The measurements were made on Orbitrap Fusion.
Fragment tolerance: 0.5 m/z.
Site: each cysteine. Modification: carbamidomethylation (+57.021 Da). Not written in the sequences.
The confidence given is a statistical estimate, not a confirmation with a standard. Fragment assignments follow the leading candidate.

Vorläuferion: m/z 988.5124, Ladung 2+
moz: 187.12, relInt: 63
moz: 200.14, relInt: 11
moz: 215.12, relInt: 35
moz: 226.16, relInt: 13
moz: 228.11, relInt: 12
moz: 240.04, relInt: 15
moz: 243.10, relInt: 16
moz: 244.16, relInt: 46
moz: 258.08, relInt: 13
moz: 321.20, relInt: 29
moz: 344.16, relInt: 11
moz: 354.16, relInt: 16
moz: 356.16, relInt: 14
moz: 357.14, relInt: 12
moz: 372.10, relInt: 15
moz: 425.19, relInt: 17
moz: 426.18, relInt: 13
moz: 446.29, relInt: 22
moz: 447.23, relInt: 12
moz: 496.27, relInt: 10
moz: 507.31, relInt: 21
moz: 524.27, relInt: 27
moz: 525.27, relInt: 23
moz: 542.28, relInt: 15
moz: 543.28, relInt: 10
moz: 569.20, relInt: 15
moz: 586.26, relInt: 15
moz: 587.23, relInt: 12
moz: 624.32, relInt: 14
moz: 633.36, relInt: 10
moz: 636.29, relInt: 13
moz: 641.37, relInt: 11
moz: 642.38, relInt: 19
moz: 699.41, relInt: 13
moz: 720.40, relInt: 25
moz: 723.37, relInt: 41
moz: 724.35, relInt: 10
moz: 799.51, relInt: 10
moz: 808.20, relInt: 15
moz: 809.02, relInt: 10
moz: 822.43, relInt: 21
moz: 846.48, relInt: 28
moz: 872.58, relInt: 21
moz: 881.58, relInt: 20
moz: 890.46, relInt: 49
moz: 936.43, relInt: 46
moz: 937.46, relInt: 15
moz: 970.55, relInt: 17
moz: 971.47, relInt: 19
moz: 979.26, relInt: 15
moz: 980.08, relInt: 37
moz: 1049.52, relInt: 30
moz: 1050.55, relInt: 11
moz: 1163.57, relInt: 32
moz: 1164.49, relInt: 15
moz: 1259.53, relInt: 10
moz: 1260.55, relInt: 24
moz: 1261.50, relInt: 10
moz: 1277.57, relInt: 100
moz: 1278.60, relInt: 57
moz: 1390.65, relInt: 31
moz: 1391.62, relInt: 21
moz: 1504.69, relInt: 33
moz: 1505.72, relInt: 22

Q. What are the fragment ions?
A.
321.20  y2
507.31  y4
636.29  y5
723.37  y6
822.43  y7
936.43  y8
1049.52  y9
1163.57  y10
1277.57  y11
1390.65  y12
1504.69  y13
881.58  y15++
215.12  b2
344.16  b3
586.26  b5
699.41  b6
1260.55  y11-NH3
872.58  y15-H2O++
569.20  b5-NH3
187.12  a2
724.35  y6 13C
937.46  y8 13C
1050.55  y9 13C
1164.49  y10 13C
1261.50  y11-NH3 13C
1278.60  y11 13C
1391.62  y12 13C
1505.72  y13 13C

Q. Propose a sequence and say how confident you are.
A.
- TIEQNINNLNVSEADR[Label:13C(6)15N(4)]K[Label:13C(6)15N(2)] (almost certain)

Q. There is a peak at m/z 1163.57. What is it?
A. m/z 1163.57 is assigned as y10, that is, the last 10 residues (NLNVSEADRK), charge 1+.

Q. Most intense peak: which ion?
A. You are looking at y11 at m/z 1277.57, which corresponds to the last 11 residues (NNLNVSEADRK), charge 1+.